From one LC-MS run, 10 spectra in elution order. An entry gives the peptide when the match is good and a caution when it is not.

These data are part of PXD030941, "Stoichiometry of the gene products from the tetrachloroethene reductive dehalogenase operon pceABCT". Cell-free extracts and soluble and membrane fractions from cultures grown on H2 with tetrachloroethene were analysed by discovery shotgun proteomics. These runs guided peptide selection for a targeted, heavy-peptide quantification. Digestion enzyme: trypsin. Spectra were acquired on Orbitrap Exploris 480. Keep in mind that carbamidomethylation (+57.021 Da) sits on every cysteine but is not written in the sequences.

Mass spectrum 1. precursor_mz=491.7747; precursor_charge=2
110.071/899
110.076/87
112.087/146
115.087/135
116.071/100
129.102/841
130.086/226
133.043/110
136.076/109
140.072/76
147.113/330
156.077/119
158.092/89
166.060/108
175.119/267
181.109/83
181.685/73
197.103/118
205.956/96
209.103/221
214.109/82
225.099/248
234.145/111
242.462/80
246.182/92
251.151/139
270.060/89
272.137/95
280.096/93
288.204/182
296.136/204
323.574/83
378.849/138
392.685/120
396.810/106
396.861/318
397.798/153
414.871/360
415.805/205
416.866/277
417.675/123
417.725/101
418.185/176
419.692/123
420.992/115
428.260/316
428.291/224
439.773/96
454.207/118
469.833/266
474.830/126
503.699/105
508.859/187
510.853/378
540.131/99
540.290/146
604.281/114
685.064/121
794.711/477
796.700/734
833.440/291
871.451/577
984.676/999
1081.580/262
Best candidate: unassigned
Measured neutral mass: 981.535 Da

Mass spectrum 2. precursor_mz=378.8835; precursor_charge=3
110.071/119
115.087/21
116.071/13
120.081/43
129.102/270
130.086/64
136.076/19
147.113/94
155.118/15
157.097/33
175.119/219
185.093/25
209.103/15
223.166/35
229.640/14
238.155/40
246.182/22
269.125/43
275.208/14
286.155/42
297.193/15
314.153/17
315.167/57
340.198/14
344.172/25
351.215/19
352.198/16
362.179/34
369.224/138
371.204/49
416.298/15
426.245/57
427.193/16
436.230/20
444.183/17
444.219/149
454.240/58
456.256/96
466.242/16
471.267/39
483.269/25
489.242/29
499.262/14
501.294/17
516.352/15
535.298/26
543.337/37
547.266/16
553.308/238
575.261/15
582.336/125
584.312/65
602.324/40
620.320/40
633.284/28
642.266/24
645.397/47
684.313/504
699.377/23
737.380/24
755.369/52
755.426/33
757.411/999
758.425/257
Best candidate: ERPAKPSPPR (confidence 95%)
Molecular formula: C49H83N17O14
Measured neutral mass: 1133.629 Da
Fragment assignments: y1 (175.119); b2-17 (269.125); int(PAK) (297.193); b6^2+ (340.198); y3-18 (351.215); y3-17 (352.198); y3 (369.224); a4 (426.245); b4-18 (436.230); b4 (454.240); y4 (456.256); y5-18 (535.298); y5 (553.308); b5 (582.336)

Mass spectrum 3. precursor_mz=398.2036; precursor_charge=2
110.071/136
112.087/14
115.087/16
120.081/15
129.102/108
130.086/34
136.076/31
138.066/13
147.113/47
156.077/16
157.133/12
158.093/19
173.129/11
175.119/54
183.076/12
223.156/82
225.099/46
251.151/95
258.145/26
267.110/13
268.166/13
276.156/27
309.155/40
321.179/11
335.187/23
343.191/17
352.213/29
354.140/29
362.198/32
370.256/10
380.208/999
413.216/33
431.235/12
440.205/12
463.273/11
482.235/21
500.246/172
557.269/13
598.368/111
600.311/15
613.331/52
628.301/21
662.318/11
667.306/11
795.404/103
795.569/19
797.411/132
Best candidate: no peptide assigned
Measured neutral mass: 794.393 Da

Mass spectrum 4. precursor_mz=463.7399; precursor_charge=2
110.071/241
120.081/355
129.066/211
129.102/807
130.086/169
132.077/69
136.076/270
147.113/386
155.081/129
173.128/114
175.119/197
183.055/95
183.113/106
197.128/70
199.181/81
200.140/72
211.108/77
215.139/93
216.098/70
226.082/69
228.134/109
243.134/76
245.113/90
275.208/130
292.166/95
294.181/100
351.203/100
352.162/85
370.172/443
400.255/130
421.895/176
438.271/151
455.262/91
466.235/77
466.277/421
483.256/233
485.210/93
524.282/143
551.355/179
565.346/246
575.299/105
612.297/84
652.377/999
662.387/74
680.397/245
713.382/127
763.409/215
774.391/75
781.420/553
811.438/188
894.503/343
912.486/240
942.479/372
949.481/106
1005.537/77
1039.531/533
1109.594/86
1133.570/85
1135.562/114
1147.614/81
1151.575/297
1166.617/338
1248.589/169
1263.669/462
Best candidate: none found
Measured neutral mass: 925.465 Da
Seems to contain ions of: GAPGSQLESVYRK/3 at m/z 464.58, with b2 (129.066); y1 (147.113); b5 (370.172); y3 (466.277); y4 (565.346); y5 (652.377); y6 (781.420); y7 (894.503); y9 (1109.594); y10 (1166.617); y11 (1263.669)

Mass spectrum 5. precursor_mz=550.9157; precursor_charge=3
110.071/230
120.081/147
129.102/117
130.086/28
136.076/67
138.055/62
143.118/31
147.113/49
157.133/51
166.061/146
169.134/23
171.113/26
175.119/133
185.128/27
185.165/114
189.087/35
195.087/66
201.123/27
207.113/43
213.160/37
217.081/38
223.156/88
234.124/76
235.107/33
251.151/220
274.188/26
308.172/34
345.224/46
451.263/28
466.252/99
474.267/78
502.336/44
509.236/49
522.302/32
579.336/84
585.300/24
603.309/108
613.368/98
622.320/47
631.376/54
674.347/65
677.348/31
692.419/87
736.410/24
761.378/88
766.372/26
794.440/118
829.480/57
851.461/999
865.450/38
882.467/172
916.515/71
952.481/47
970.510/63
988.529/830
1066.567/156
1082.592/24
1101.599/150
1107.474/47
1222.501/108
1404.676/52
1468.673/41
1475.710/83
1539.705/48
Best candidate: unassigned
Measured neutral mass: 1649.725 Da
Seems to contain ions of: IHGYELTLR/2 at m/z 551.31, with y1 (175.119); b2 (251.151); b3 (308.172); y4 (502.336); y5 (631.376); y6 (794.440); y7 (851.461)

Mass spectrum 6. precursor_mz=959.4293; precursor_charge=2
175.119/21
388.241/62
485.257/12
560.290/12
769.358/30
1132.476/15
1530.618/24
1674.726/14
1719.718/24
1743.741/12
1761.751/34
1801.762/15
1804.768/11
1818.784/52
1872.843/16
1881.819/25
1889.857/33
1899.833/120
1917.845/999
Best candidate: unidentified
Measured neutral mass: 1916.844 Da

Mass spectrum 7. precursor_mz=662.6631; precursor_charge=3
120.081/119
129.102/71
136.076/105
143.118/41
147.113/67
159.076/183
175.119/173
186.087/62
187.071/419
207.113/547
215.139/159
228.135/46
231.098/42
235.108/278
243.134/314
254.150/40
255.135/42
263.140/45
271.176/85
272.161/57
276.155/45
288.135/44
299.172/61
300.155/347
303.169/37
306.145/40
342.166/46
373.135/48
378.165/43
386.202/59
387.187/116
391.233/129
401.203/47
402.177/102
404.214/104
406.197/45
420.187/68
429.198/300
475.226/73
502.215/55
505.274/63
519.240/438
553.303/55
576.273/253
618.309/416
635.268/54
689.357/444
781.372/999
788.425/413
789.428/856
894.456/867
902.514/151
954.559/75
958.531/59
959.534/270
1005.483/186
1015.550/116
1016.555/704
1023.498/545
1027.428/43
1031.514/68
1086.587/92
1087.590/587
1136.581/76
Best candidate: no reliable match
Measured neutral mass: 1984.967 Da

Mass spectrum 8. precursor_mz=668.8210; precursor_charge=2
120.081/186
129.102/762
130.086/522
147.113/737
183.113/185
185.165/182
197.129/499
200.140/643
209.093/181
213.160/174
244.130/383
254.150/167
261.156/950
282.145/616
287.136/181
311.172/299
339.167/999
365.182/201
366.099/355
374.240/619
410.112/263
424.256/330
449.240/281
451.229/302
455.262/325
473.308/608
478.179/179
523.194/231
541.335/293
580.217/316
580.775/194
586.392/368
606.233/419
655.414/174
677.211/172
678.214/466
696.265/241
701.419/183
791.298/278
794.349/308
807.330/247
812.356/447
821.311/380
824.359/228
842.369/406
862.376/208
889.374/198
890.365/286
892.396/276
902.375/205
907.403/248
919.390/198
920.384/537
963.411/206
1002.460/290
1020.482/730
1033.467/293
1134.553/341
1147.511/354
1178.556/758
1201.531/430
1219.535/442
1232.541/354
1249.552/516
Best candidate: none found
Measured neutral mass: 1335.627 Da

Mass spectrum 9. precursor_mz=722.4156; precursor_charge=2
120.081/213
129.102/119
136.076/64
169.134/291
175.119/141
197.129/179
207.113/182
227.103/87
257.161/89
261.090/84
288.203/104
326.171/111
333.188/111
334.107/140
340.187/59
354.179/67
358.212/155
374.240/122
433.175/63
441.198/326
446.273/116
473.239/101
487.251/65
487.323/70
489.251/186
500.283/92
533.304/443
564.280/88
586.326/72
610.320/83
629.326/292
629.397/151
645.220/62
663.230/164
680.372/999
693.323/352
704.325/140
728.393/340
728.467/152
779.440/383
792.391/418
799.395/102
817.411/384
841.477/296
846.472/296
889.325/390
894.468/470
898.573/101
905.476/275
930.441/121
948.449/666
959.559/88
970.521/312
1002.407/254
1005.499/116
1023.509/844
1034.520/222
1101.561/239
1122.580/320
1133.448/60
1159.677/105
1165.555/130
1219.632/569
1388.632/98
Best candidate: GGGISLLPDFILNK (confidence 65%)
Measured neutral mass: 1442.817 Da
Fragment assignments: immonium F (120.081); y1-18 (129.102); b5-18 (354.179); y3 (374.240); y4 (487.323); y7 (846.472); y8 (959.559); y10 (1159.677)
Likely also present: ADM(+15.99)VDDPELMELVEM(+15.99)EIR/3 at m/z 722.99, with y1 (175.119); y2 (288.203); b3 (334.107); b4 (433.175); y4 (564.280); b6 (663.230); y5 (693.323); y6 (792.391); b8 (889.325); y7 (905.476); b9 (1002.407); y8 (1034.520); b10 (1133.448); y9 (1165.555)

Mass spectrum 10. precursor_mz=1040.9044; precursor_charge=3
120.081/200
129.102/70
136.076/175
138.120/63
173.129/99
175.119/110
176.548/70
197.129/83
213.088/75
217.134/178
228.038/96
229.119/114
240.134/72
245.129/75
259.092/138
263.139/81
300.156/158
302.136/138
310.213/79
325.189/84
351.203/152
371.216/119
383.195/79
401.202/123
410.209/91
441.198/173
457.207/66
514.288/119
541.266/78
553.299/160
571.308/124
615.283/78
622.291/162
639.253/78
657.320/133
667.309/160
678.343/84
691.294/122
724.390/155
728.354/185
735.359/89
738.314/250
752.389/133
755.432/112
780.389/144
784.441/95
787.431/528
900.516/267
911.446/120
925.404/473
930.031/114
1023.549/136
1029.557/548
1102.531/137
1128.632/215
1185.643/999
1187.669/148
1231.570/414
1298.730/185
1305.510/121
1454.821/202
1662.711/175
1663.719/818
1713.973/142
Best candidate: TAEVLGIAPEDVLVASTGVIGVELPVESVTR (confidence 90%)
Molecular formula: C138H234N34O47
Measured neutral mass: 3119.691 Da
Fragment assignments: y1 (175.119); int(AEV) (300.156); b3 (302.136); int(LPV) (310.213); b4-18 (383.195); b4 (401.202); int(PEDV) (441.198); b5 (514.288); b6-18 (553.299); b6 (571.308); b8 (755.432); y7 (787.431); y8 (900.516); y9 (1029.557); y10 (1128.632); y11 (1185.643); y12 (1298.730); y14 (1454.821)